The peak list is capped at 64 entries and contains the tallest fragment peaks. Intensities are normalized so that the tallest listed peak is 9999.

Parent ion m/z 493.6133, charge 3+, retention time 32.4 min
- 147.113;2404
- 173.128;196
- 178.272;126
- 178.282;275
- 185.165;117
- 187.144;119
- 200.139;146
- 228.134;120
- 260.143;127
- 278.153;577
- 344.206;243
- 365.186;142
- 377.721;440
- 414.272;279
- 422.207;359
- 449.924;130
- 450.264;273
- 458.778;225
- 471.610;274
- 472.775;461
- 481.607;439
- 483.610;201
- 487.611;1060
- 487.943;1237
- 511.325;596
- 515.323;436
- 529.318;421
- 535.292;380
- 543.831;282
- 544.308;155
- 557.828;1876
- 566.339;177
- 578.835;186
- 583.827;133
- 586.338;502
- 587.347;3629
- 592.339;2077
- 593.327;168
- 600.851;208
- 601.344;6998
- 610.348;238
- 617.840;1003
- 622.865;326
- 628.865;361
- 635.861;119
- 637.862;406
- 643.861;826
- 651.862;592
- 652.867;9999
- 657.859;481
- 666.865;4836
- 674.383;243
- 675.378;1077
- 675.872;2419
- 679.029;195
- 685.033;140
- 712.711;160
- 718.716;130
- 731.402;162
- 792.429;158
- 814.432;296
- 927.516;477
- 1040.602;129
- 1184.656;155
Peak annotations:
y1 +K	147.113
y2 +M	278.153
y3 +S	365.186
y4 +G	422.207
y5 +L	535.292
y8 +GSL	792.429
b3 +GGL	228.134
b6(2+) +FRR	344.206
b9(2+) +GSL	472.775
b10(2+) +L	529.318
b11(2+) +G	557.828
b12(2+) +S	601.344
b13(2+) +M	666.865
y2-H2O	260.143
y10-NH3(2+)	544.308
y11-NH3(2+)	617.840
y12-NH3(2+)	674.383
b8-NH3	814.432
b9-NH3	927.516
b10-NH3	1040.602
b12-NH3	1184.656
b12-H2O(2+)	592.339
b13-H2O(2+)	657.859
a3	200.139
parent-H2O(3+)	487.611
parent-NH3(3+)	487.943
Rank 1: GGLFRRGSLLGSMK, high, 99%
PTMs: none
Formula: C64H111N21O17S
Calculated mass: 1477.8188 Da
Matched intensity: 50%
Backbone bonds with an ion: 7 of 13
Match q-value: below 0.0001
Neutral mass: 1477.818 Da

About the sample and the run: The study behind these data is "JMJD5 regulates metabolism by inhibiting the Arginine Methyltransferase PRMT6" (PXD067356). Organisms in this study: Homo sapiens and Mus musculus. Sample conditions: genotype: JMJD5 wild type. Cleaved with trypsin. Fragment spectra were generated by HCD and measured on Orbitrap Fusion Lumos.